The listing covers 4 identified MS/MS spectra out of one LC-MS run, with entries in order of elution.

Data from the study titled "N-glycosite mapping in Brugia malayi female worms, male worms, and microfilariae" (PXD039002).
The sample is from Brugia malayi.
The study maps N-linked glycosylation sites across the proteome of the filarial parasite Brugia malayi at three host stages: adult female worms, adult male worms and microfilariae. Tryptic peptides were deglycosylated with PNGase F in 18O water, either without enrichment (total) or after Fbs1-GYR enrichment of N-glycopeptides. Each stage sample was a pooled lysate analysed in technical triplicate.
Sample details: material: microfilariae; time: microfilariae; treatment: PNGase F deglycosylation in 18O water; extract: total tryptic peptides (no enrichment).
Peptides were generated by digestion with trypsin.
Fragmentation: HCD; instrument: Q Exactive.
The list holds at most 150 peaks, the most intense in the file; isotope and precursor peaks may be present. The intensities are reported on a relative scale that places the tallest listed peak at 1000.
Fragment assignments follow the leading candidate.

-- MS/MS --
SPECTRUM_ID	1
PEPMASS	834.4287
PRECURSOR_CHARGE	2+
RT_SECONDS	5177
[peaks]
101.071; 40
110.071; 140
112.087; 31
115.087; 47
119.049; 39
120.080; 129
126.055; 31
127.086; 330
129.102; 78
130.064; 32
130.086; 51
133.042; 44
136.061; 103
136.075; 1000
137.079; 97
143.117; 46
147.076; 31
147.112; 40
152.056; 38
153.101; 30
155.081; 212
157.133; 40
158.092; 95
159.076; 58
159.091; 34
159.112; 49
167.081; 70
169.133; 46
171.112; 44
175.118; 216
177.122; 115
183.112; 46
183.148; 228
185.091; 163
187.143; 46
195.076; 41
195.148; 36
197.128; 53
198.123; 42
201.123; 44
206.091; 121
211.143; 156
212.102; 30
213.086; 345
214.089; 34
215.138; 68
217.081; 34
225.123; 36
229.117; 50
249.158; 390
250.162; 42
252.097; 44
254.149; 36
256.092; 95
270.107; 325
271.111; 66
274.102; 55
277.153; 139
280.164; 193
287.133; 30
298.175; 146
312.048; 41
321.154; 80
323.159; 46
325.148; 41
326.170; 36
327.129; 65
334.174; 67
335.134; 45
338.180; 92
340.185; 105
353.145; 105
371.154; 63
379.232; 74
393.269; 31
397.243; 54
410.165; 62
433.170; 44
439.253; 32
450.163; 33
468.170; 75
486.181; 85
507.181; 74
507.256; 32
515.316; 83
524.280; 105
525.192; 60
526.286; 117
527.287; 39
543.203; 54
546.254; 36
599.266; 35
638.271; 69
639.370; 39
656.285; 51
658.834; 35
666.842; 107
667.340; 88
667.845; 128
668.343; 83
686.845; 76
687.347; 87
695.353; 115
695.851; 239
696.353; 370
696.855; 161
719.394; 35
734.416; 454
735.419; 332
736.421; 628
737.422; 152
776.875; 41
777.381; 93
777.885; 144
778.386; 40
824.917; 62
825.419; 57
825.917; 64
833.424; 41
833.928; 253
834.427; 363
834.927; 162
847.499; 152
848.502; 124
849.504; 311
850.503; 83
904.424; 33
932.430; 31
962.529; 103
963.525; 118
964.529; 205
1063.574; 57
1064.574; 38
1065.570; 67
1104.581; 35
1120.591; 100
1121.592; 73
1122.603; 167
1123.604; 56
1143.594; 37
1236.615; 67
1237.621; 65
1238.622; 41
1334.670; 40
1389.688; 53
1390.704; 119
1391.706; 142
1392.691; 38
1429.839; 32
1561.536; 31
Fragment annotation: [(136.075, "immonium Y"), (736.421, "y6 13C2"), (734.416, "y6"), (249.158, "a2"), (696.353, "y13^2 13C2"), (834.427, "precursor^2 13C2"), (735.419, "y6 13C"), (270.107, "int. GPD"), (849.504, "y7 13C2"), (833.928, "precursor^2 13C"), (695.851, "y13^2 13C"), (175.118, "y1"), (964.529, "y8 13C2"), (280.164, "int. PIS-H2O"), (1122.603, "y10 13C2"), (834.927, "precursor^2 13C3"), (696.855, "y13^2 13C3"), (847.499, "y7"), (737.422, "y6 13C3"), (298.175, "int. PIS"), (777.885, "y14^2 13C2"), (277.153, "b2"), (667.845, "y12^2 13C2"), (848.502, "y7 13C"), (963.525, "y8 13C"), (695.353, "y13^2"), (666.842, "y12^2"), (524.280, "y4"), (962.529, "y8"), (1120.591, "y10"), (137.079, "immonium Y 13C"), (256.092, "int. DGT-H2O"), (158.092, "y1-NH3"), (777.381, "y14^2 13C"), (338.180, "y2"), (667.340, "y12^2 13C"), (486.181, "int. PDGTD"), (668.343, "y12^2 13C3"), (850.503, "y7 13C3"), (321.154, "y2-NH3"), (1121.592, "y10 13C"), (1065.570, "y9 13C2"), (334.174, "b3"), (271.111, "int. GPD 13C"), (327.129, "int. GPDG"), (825.917, "precursor-NH3^2 13C2"), (371.154, "int. PDGT"), (824.917, "precursor-NH3^2"), (825.419, "precursor-NH3^2 13C"), (1063.574, "y9"), (1123.604, "y10 13C3"), (274.102, "int. DGT"), (397.243, "int. PISV"), (1389.688, "y13"), (433.170, "int. YGPD"), (250.162, "a2 13C"), (833.424, "precursor^2"), (776.875, "y14^2"), (778.386, "y14^2 13C3"), (1064.574, "y9 13C"), (546.254, "b5"), (326.170, "int. DLP"), (599.266, "int. PDGTDL"), (439.253, "int. DLPI"), (507.256, "y4-NH3"), (932.430, "b9"), (112.087, "immonium R-NH3")]
Plausible peptides:
- IYGPDGTDLPISVYR picked at isotope +2	high, 99%

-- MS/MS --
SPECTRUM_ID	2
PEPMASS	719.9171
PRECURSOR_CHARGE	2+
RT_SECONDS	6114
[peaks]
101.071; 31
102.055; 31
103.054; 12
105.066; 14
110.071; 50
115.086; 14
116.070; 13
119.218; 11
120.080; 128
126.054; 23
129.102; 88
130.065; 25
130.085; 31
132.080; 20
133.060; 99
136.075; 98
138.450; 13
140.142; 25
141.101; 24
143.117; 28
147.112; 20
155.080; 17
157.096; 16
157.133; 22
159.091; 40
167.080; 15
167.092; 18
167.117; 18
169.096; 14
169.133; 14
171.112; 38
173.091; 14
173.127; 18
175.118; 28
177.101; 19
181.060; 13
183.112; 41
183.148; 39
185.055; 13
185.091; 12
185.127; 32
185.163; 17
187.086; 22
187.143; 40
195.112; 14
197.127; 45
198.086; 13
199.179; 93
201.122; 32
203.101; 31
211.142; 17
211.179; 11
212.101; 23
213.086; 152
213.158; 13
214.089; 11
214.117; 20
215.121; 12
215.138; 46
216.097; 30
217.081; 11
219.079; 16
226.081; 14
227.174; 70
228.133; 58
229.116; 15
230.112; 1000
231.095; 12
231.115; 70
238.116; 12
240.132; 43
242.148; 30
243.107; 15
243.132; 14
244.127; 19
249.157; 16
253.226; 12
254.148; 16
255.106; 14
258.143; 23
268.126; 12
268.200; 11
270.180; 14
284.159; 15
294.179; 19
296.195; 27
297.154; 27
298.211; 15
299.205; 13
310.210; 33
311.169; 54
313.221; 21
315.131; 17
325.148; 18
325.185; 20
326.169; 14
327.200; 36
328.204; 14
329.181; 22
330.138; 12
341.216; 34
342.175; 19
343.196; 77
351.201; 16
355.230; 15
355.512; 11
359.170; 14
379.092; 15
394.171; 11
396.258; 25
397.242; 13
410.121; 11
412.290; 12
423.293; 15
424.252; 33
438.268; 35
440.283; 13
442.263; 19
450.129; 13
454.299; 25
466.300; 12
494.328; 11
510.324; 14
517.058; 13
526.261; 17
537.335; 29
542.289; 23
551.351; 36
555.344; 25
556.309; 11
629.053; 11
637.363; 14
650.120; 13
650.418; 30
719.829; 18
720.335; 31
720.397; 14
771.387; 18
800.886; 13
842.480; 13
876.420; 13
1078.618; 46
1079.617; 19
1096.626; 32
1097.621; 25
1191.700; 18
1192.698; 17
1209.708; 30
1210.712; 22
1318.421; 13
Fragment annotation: [(230.112, "y2"), (213.086, "y2-NH3"), (133.060, "y1"), (199.179, "a2"), (129.102, "int. GV-CO"), (343.196, "y3"), (231.115, "y2 13C"), (227.174, "b2"), (228.133, "int. AGV"), (311.169, "int. ISQ-H2O"), (215.138, "int. TI"), (1078.618, "b12-H2O"), (197.127, "int. TI-H2O"), (240.132, "int. GVT-H2O"), (183.112, "int. VT-H2O"), (187.143, "int. TI-CO"), (183.148, "int. LP-CO"), (327.200, "int. GGVL"), (341.216, "int. LAGV"), (310.210, "int. VLP"), (424.252, "y4-H2O"), (185.127, "int. LA"), (201.122, "int. VT"), (1096.626, "b12"), (101.071, "immonium Q"), (242.148, "int. LAG"), (650.418, "b7-H2O"), (1209.708, "b13"), (216.097, "int. SQ"), (537.335, "b6-H2O"), (1097.621, "b12 13C"), (555.344, "b6"), (454.299, "b5"), (258.143, "int. GVT"), (212.101, "y2-H2O"), (157.133, "int. LA-CO"), (329.181, "int. ISQ"), (1210.712, "b13 13C"), (214.117, "int. GGV"), (325.185, "y3-H2O"), (1079.617, "b12-H2O 13C"), (442.263, "y4"), (342.175, "int. QGGV"), (173.127, "int. VT-CO"), (771.387, "y8"), (1191.700, "b13-H2O"), (211.142, "int. LP"), (185.163, "int. VL-CO"), (1192.698, "b13-H2O 13C"), (157.096, "int. GV"), (243.107, "int. QGG"), (298.211, "b3"), (355.230, "b4"), (270.180, "int. GVL"), (326.169, "y3-NH3"), (328.204, "int. GGVL 13C"), (198.086, "int. SQ-H2O"), (213.158, "int. VL"), (330.138, "int. SQGG"), (556.309, "y6"), (214.089, "y2-NH3 13C")]
Plausible peptides:
- LLAGVTISQGGVLPN	high, 99%

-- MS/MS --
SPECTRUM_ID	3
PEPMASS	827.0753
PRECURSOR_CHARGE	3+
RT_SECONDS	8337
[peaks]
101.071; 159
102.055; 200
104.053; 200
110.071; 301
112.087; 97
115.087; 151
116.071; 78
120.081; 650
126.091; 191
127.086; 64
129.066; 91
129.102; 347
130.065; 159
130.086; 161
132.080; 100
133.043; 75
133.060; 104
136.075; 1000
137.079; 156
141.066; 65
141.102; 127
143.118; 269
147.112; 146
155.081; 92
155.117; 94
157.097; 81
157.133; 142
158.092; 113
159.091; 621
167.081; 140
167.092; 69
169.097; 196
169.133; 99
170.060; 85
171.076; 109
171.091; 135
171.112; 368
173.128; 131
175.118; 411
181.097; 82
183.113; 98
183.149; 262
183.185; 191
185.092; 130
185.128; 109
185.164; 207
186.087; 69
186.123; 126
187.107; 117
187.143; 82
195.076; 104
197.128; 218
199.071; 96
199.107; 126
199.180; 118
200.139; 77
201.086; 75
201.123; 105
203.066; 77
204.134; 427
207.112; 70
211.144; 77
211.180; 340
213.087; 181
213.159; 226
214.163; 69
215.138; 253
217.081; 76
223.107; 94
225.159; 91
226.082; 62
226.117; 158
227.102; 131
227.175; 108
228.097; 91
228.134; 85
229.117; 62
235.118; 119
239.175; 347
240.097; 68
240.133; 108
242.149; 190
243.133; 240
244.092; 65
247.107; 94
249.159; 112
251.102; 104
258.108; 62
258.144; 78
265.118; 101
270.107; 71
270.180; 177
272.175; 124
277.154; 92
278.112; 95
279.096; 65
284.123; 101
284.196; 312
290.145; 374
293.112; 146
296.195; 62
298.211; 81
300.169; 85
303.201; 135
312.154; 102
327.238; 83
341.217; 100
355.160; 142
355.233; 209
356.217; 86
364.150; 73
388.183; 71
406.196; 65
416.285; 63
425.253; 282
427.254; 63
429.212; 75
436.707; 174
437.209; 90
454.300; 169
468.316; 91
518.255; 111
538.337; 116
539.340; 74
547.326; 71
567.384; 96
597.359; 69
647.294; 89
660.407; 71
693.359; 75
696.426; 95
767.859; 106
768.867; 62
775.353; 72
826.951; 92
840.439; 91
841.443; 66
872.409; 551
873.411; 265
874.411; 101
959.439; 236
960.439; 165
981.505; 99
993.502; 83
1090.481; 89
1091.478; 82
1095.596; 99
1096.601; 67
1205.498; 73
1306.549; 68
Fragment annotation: [(136.075, "immonium Y"), (872.409, "y7"), (175.118, "y1"), (290.145, "y2"), (171.112, "b2"), (284.196, "int. VAL"), (143.118, "a2"), (873.411, "y7 13C"), (959.439, "y8"), (355.233, "int. AVAL"), (104.053, "immonium M"), (102.055, "immonium E"), (242.149, "int. AVA"), (270.180, "b3"), (436.707, "y7^2"), (454.300, "b5"), (960.439, "y8 13C"), (101.071, "immonium Q"), (137.079, "immonium Y 13C"), (355.160, "int. PQE"), (158.092, "y1-NH3"), (518.255, "y4"), (874.411, "y7 13C2"), (341.217, "b4"), (112.087, "immonium R-NH3"), (567.384, "b6"), (696.426, "b7"), (437.209, "y7^2 13C"), (1090.481, "y9"), (647.294, "y5"), (356.217, "int. LIE"), (1091.478, "y9 13C"), (298.211, "int. ALI"), (1205.498, "y10"), (364.150, "int. YEA"), (775.353, "y6"), (388.183, "y6^2"), (1306.549, "y11"), (406.196, "int. ELY"), (427.254, "int. ALIE")]
Plausible peptides:
- VAVALIELYEATDMSPQELDDR picked at isotope +1	high, 99%

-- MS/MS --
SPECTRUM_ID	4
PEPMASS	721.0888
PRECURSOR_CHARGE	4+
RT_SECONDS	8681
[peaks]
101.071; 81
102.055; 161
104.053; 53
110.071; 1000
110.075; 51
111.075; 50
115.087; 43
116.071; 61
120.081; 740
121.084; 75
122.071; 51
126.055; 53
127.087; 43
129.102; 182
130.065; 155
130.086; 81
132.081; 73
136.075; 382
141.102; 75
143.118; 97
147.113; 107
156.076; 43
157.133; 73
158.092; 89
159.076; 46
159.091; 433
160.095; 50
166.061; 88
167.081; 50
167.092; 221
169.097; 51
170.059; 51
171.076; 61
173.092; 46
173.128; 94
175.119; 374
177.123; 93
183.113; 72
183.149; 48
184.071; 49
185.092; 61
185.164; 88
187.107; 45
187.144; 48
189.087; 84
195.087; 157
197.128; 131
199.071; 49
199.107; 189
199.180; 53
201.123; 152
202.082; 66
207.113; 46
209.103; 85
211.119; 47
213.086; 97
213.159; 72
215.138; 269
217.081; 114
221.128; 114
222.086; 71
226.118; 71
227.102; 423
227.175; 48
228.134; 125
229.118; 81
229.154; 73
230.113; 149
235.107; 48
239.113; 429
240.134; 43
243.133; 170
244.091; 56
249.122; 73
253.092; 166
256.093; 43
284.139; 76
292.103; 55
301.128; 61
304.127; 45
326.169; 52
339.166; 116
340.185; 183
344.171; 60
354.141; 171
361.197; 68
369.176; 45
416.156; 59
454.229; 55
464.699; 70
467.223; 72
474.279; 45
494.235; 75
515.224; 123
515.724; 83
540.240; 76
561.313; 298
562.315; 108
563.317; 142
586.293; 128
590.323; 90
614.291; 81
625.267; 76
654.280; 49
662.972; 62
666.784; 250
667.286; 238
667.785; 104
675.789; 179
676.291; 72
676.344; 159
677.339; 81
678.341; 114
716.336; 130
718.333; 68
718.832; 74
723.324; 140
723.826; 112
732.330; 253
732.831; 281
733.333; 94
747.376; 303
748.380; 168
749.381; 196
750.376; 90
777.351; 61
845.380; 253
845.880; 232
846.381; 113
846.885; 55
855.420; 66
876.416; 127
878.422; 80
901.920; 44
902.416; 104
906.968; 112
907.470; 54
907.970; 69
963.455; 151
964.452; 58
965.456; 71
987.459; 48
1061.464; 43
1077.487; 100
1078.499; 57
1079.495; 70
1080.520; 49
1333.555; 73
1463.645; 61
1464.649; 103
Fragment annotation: [(110.071, "immonium H"), (120.081, "immonium F"), (159.091, "immonium W"), (239.113, "b2"), (227.102, "int. PE"), (136.075, "immonium Y"), (175.119, "y1"), (747.376, "y6"), (561.313, "y4"), (732.831, "b12^2 13C"), (215.138, "int. TL"), (732.330, "b12^2"), (845.380, "b14^2"), (666.784, "b11-H2O^2"), (667.286, "b11-H2O^2 13C"), (845.880, "b14^2 13C"), (749.381, "y6 13C2"), (199.107, "int. PE-CO"), (340.185, "int. LPE"), (675.789, "b11^2"), (354.141, "b3"), (243.133, "int. EL"), (748.380, "y6 13C"), (253.092, "int. HD"), (102.055, "immonium E"), (676.344, "y5"), (201.123, "int. SL"), (963.455, "y8"), (563.317, "y4 13C2"), (723.324, "b12-H2O^2"), (197.128, "int. TL-H2O"), (716.336, "precursor-NH3^4"), (586.293, "a5"), (876.416, "y7"), (228.134, "int. LN"), (515.224, "b8^2"), (217.081, "int. SE"), (846.381, "b14^2 13C2"), (723.826, "b12-H2O^2 13C"), (562.315, "y4 13C"), (902.416, "b23^3"), (667.785, "b11-H2O^2 13C2"), (1464.649, "b12 13C"), (1077.487, "y9"), (173.128, "int. SL-CO"), (733.333, "b12^2 13C2"), (158.092, "y1-NH3"), (189.087, "int. SE-CO"), (515.724, "b8^2 13C"), (614.291, "b5"), (229.118, "int. DL"), (625.267, "b10^2"), (121.084, "immonium F 13C"), (183.113, "int. SL-H2O"), (676.291, "b11^2 13C"), (467.223, "b4"), (965.456, "y8 13C2"), (1079.495, "y9 13C2"), (361.197, "y2"), (202.082, "int. NS"), (301.128, "int. YH"), (777.351, "b6"), (1463.645, "b12"), (344.171, "y2-NH3"), (416.156, "int. YHD"), (964.452, "y8 13C"), (1078.499, "y9 13C"), (846.885, "b14^2 13C3"), (454.229, "int. PELN"), (160.095, "immonium W 13C"), (111.075, "immonium H 13C"), (199.071, "int. SE-H2O"), (184.071, "int. NS-H2O"), (187.144, "int. TL-CO"), (211.119, "a2"), (159.076, "int. GT"), (474.279, "y3"), (901.920, "b15^2")]
Plausible peptides:
- THDLFYHDYGTLPELNSEADSLWR picked at isotope +2	high, 99%